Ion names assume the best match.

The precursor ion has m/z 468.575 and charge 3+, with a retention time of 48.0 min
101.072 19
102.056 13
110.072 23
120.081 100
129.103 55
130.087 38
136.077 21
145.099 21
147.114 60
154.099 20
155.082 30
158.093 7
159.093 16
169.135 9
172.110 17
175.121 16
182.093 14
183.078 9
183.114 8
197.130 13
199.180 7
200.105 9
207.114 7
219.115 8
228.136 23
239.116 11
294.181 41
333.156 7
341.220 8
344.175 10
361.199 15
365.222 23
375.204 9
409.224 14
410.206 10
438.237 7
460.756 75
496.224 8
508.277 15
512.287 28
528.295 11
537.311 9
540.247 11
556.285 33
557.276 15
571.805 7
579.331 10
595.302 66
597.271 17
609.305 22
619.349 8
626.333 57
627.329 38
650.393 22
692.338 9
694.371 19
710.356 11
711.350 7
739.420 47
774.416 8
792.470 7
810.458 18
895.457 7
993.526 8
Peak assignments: [(175.121, "y(1)"), (361.199, "y(2)"), (508.277, "y(3)"), (595.302, "y(4)"), (694.371, "y(5)"), (993.526, "y(8)"), (540.247, "b(5)"), (597.271, "b(6)"), (710.356, "b(7)"), (158.093, "y(1)-NH3"), (344.175, "y(2)-NH3"), (557.276, "y(9)-NH3++"), (155.082, "b(2)-H2O"), (692.338, "b(7)-H2O"), (145.099, "a(2)"), (102.056, "Imm-E"), (110.072, "Imm-H"), (120.081, "Imm-F"), (159.093, "Imm-W")]
Top hit: TATHEGIVSFWR
Match confidence: 99%
Modified residues: none
Elemental formula: C64H94N18O18
Theoretical neutral mass: 1402.6993 Da
Intensity explained: 32%
From protein: ADP,ATP carrier protein 1 (AAC1, P04710)
Protein positions: 67-78
Residues the ladder does not order: T1-H4

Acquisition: Species: Saccharomyces cerevisiae. Experimental condition: material: mitochondria; genotype: fmp40 deletion; method: Orbitrap Exploris 480, DDA positive mode. Proteolysis was carried out with trypsin. These are HCD spectra.